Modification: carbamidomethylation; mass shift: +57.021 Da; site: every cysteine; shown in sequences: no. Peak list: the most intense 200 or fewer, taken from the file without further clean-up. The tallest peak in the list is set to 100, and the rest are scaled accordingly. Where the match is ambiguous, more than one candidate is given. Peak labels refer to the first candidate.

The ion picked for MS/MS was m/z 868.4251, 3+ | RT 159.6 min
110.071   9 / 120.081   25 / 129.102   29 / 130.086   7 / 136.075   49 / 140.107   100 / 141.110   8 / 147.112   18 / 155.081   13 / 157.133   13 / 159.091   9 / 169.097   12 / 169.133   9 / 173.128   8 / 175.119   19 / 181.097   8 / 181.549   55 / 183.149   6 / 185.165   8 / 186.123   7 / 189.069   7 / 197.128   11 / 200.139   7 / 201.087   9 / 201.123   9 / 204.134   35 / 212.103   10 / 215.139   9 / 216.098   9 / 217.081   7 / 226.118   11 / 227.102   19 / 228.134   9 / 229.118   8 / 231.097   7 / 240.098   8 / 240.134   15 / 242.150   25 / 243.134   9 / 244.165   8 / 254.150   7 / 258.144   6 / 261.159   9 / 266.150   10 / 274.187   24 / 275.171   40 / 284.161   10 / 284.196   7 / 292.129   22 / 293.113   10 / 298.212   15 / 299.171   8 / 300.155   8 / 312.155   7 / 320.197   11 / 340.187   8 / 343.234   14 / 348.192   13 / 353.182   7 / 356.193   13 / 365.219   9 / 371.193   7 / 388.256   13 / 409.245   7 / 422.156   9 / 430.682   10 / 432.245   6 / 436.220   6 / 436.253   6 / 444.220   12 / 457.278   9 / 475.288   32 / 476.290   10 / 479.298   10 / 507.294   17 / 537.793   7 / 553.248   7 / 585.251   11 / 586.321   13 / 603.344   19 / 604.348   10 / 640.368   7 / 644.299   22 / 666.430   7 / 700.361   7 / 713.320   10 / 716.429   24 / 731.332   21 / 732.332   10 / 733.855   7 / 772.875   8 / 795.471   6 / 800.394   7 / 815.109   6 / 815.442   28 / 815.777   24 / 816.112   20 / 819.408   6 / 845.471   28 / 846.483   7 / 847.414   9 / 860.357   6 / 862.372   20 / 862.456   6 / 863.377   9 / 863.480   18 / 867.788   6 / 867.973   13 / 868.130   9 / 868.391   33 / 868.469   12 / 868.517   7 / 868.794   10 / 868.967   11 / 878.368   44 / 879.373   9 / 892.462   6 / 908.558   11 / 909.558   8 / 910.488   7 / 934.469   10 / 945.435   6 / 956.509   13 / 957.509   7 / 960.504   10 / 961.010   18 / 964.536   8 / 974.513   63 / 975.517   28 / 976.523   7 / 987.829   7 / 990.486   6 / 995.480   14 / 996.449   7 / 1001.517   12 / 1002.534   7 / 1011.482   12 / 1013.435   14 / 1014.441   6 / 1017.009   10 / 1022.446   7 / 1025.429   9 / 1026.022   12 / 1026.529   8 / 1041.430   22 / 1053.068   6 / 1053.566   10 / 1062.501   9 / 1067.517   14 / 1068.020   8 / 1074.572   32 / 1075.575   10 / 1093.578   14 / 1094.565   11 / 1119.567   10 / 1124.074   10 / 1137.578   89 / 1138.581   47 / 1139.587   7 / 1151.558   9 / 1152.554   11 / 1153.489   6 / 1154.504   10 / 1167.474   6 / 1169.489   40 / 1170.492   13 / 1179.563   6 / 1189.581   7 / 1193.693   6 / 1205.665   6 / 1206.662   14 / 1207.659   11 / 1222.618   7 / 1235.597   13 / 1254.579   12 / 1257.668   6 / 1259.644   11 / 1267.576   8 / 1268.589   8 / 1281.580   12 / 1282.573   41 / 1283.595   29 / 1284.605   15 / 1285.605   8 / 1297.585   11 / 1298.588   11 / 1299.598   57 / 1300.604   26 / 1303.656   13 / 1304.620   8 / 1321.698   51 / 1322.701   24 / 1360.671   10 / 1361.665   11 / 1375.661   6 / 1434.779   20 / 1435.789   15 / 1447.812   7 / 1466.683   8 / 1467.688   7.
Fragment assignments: 147.11 y1, 204.13 y2, 275.17 y3, 388.26 y4, 475.29 y5, 603.34 y6, 716.43 y7, 845.47 y8, 974.51 y9, 1137.58 y10, 1321.70 y11, 1434.78 y12, 444.22 b4, 644.30 b6, 731.33 b7, 878.37 b8, 1041.43 b9, 1169.49 b10, 585.25 b10^2, 1282.57 b11, 1466.68 b12, 733.86 b12^2, 129.10 y1-18, 130.09 y1-17, 186.12 y2-18, 258.14 y3-17, 457.28 y5-18, 586.32 y6-17, 956.51 y9-18, 1119.57 y10-18, 713.32 b7-18, 860.36 b8-18, 430.68 b8-18^2, 1013.44 a9, 1254.58 a11, 242.15 int(LAG), 353.18 int(ELQ-18), 371.19 int(ELQ), 422.16 int(YEE), 136.08 imm Y, 476.29 y5 13C, 604.35 y6 13C, 732.33 b7 13C, 879.37 b8 13C, 957.51 y9-18 13C, 975.52 y9 13C, 976.52 y9 13C2, 1014.44 a9 13C, 1138.58 y10 13C, 1139.59 y10 13C2, 1170.49 b10 13C, 1322.70 y11 13C, 1435.79 y12 13C, 1467.69 b12 13C
Possible identities:
  SRAEAESM[Oxidation]YQIK[Propionyl]YEELQSLAGK (confidence 90%)
Monoisotopic mass: 2602.2585 Da; Precursor mass error: -1.9 ppm; Matched intensity: 39%; Bond coverage: 17 of 21; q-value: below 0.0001; Protein: Keratin, type II cytoskeletal 8 (KRT8, P05787); Location: 274-295; Organism: Homo sapiens; Order taken from the database: S1-E4, A5-E6

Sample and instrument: The study's record names Escherichia coli and Homo sapiens. Experimental condition: strain: A549; material: cells; treatment: 4% formaldehyde fixation; dose: 1 mM labeling reagent; time: 30 min labeling; medium: Ham's F-12K with 10% FBS. Peptides were generated by digestion with trypsin. Spectra from Orbitrap Eclipse, fragmentation method HCD.